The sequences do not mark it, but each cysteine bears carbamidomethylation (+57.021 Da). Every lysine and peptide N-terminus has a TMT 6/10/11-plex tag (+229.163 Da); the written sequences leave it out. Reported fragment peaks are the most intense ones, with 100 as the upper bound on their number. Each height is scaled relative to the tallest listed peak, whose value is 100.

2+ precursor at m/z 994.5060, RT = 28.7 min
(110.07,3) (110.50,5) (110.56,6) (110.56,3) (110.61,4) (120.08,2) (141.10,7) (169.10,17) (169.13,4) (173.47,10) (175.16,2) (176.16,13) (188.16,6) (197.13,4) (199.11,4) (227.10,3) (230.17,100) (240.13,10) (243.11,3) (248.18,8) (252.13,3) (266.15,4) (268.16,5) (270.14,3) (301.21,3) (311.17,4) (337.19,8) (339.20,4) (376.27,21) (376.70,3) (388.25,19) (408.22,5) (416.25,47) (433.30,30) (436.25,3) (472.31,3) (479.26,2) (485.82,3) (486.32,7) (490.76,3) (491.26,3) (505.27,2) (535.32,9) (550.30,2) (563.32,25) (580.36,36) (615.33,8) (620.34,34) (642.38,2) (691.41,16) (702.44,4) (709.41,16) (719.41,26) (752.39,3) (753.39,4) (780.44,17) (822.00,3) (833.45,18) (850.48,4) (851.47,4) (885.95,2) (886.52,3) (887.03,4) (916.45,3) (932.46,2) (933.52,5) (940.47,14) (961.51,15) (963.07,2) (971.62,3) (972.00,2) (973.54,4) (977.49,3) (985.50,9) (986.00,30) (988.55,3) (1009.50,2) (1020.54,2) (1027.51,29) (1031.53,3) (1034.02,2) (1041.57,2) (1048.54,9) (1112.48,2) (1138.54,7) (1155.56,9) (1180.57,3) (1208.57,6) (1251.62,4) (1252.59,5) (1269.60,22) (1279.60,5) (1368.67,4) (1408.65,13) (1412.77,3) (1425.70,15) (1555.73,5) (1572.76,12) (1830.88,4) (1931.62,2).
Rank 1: WFGVNQSCAEFGK
ID confidence: 99%
Modified residues: only the fixed ones; Molecular formula: C85[13C]8H136N20[15N]2O24S; Calculated mass: 1987.0028 Da; Share of listed intensity explained: 70%; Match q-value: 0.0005; Measured neutral mass: 1986.997 Da
What each peak is: y1 at 376.27, y2 at 433.30, y3 at 580.36, y4 at 709.41, y5 at 780.44, y6 at 940.47, y7 at 1027.51, y8 at 1155.56, y9 at 1269.60, y10 at 1368.67, y11 at 1425.70, y12 at 1572.76, b1 at 416.25, b2 at 563.32, b3 at 620.34, b4 at 719.41, b5 at 833.45, b6 at 961.51, b7 at 1048.54, b8 at 1208.57, b9 at 1279.60, b10 at 1408.65, y7-H2O at 1009.50, y8-NH3 at 1138.54, a1 at 388.25, a2 at 535.32, a4 at 691.41, a6 at 933.52, a7 at 1020.54, a8 at 1180.57, prec-H2O++ at 985.50, prec-NH3++ at 986.00, internal-NQ at 243.11, imm. F at 120.08, whole tag at 230.17

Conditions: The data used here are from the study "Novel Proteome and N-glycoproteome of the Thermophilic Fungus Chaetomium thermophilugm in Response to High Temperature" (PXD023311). Organism of origin: Thermochaetoides thermophila. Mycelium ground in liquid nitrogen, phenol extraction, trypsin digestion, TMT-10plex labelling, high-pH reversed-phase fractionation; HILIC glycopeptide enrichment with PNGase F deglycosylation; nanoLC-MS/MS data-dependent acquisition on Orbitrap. Sample details: strain: CGMCC 3.17990; material: mycelium; medium: CCM medium; time: 3 days growth; temperature: 30, 50 and 55 °C mixed in one TMT set; fraction: 16. Proteolytic enzyme: trypsin. Instrument: Q Exactive Plus; fragmentation: HCD.